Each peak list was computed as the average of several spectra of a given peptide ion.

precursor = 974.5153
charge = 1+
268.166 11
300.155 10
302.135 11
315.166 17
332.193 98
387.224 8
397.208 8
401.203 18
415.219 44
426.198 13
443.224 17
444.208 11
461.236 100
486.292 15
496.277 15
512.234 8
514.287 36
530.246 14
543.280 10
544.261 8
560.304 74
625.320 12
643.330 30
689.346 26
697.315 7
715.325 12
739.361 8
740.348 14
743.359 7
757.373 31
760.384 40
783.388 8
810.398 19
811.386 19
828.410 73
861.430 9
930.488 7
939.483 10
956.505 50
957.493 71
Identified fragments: 461.236 y4; 332.193 y3; 560.304 y5; 828.410 b8; 957.493 precursor-17; 956.505 precursor-18; 415.219 b4; 760.384 y7; 514.287 b5; 757.373 b7; 643.330 b6; 689.346 y6; 810.398 b8-18; 811.386 b8-17; 401.203 int TAEV; 443.224 y4-18; 486.292 a5; 496.277 b5-18; 740.348 b7-17; 625.320 b6-18; 302.135 int TAE; 444.208 y4-17; 300.155 int AEV; 543.280 y5-17; 861.430 y8; 387.224 a4; 739.361 b7-18; 397.208 b4-18; 743.359 y7-17
Likeliest peptide: LTAEVENAK - 0.99
Molecular formula: C41H71N11O16 | Order not shown by the fragments: none

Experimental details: Sample origin: Homo sapiens. Ions fragmented via HCD.